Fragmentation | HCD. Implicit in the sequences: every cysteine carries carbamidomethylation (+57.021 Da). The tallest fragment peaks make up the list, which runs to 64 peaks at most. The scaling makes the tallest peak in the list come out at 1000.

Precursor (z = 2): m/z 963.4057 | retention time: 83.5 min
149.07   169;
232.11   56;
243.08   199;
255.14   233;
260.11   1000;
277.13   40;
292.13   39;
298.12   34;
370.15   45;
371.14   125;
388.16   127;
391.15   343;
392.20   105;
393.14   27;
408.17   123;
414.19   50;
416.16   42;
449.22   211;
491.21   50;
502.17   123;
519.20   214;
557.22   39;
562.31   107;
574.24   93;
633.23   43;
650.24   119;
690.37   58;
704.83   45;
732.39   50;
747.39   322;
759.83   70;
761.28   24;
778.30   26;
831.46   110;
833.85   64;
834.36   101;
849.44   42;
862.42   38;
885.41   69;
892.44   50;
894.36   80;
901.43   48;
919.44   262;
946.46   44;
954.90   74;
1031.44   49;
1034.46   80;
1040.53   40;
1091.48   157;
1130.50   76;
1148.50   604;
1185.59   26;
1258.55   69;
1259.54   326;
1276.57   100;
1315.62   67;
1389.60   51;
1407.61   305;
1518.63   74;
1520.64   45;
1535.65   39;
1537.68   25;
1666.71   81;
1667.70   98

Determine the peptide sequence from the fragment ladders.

The 2+ precursor at m/z 963.4057 corresponds to a neutral mass of 1924.797 Da.

y series from the C-terminal end, starting value H2O + H+ (19.018):
y2 255.14: +236.12 = maybe H + V; order not shown
y3 392.20: +137.06 = H
y4 449.22: +57.02 = G
y5 562.31: +113.09 = L/I
y(n) 690.37: +128.06 = maybe Q, or A + G; order not shown
y(n) 747.39: +57.02 = G
y(n) 862.42: +115.03 = D
y(n) 919.44: +57.02 = G
y(n) 1034.46: +115.02 = D
y(n) 1091.48: +57.02 = G
y(n) 1148.50: +57.02 = G
y(n) 1276.57: +128.07 = Q
y(n) 1407.61: +131.04 = M
y(n) 1535.65: +128.04 = Q
y(n) 1666.71: +131.06 = M
What is left from the last y ion to MH+: 259.09 = maybe C(+57.02) + V, or M + Q; order not shown

b ions read from the N-terminal end; the starting point is a proton (1.007):
b2 260.11: +259.10 = maybe C(+57.02) + V, or M + Q; order not shown
b3 391.15: +131.04 = M
b4 519.20: +128.05 = Q
b5 650.24: +131.04 = M
b6 778.30: +128.06 = Q

The steps fix <gap 259.10>MQMQGGDGDG<gap 128.06>LGH<gap 236.12>, where a mass stands for residues that they leave open. L stands for leucine or isoleucine, which have the same mass.

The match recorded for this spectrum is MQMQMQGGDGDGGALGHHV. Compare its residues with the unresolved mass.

259.10 = MQ (calculated 259.099)
128.06 = GA (calculated 128.059)
236.12 = HV (calculated 236.127)
The whole peptide comes to 1924.798 Da, against 1924.797 measured.

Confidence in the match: near certain
What each peak is: {"260.11": "b2", "1148.50": "y13", "391.15": "b3", "1259.54": "y14-NH3", "747.39": "y8", "1407.61": "y15", "919.44": "y10", "255.14": "y2", "519.20": "b4", "449.22": "y4", "243.08": "b2-NH3", "1091.48": "y12", "388.16": "QMQ internal", "502.17": "b4-NH3", "650.24": "b5", "562.31": "y5", "392.20": "y3", "834.36": "y17++ isotope", "1276.57": "y14", "1667.70": "y17 isotope", "1666.71": "y17", "1034.46": "y11", "1130.50": "y13-H2O", "1518.63": "y16-NH3", "954.90": "parent-NH3++", "759.83": "y16-NH3++", "1258.55": "y14-H2O", "833.85": "y17++", "690.37": "y7", "232.11": "a2", "1389.60": "y15-H2O", "491.21": "a4", "901.43": "y10-H2O", "633.23": "b5-NH3", "1535.65": "y16", "862.42": "y9", "778.30": "b6", "761.28": "b6-NH3"}